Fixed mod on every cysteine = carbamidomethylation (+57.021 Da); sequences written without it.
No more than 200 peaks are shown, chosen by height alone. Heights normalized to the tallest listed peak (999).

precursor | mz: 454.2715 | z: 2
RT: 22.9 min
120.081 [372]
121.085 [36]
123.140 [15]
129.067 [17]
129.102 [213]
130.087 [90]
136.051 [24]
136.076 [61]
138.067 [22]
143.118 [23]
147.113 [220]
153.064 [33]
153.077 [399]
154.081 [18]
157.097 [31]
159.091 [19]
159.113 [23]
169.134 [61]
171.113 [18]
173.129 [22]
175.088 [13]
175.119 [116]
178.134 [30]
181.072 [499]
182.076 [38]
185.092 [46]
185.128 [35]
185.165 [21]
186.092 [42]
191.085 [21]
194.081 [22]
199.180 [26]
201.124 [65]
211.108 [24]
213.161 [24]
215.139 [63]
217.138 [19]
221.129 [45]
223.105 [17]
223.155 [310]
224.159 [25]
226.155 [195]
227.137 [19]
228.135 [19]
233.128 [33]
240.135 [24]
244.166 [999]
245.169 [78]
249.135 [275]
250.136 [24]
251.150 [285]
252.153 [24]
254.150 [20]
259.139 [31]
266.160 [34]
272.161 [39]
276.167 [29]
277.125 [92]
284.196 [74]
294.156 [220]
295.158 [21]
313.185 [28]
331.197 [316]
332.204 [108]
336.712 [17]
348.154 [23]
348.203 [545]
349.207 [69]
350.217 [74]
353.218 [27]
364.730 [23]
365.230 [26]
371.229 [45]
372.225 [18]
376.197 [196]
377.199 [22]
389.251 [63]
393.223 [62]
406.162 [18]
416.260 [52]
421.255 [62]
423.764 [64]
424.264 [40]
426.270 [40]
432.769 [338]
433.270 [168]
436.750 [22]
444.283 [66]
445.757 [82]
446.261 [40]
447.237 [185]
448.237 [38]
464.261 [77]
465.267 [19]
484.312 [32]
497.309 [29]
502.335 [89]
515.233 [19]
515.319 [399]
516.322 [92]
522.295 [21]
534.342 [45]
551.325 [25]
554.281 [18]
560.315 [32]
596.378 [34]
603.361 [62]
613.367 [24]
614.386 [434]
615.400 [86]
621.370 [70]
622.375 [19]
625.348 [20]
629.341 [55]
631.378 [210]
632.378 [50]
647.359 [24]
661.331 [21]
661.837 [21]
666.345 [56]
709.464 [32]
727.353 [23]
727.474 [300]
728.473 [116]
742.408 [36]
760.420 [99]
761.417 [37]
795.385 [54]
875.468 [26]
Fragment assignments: 147.11 y1 +K | 244.17 y2 +P | 331.20 y3 +S | 444.28 y4 +L | 515.32 y5 +A | 614.39 y6 +V | 727.47 y7 +L | 181.07 b1 +(+43.01)-H | 294.16 b2 +L | 393.22 b3 +V | 464.26 b4 +A | 129.10 y1-18 | 130.09 y1-17 | 226.16 y2-18 | 227.14 y2-17 | 313.19 y3-18 | 426.27 y4-18 | 497.31 y5-18 | 596.38 y6-18 | 709.46 y7-18 | 153.08 a1 | 266.16 a2 | 365.23 a3 | 445.76 precursor-17^2 | 143.12 internal VA-28 | 157.10 internal SP-28 | 171.11 internal VA | 173.13 internal LS-28 | 185.09 internal SP | 185.13 internal AL | 185.17 internal LV-28 | 201.12 internal LS | 213.16 internal LV | 254.15 internal ALS-18 | 272.16 internal ALS | 284.20 internal LVA | 371.23 internal VALS | 154.08 a1 isotope | 182.08 b1 isotope | 245.17 y2 isotope | 295.16 b2 isotope | 332.20 y3 isotope | 446.26 precursor-17^2 isotope | 465.27 b4 isotope | 516.32 y5 isotope | 728.47 y7 isotope
Possible sequences:
- (+43.01)-HLVALSPK | strong
Calculated mass: 906.5287 Da; Mass error: -0.3 ppm; Explained intensity: 51%; Bonds covered: 7 of 7; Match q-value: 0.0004; From protein: Corticosteroid-binding globulin (SERPINA6, P08185); Residues: 53-60

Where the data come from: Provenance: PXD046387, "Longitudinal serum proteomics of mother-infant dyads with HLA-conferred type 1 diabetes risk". Origin (species): Homo sapiens. Experimental condition: material: serum; clinical group: HLA-conferred type 1 diabetes risk; time: time of delivery. Proteins were proteolysed with trypsin. MS2 spectra: HCD, acquired on Q Exactive HF.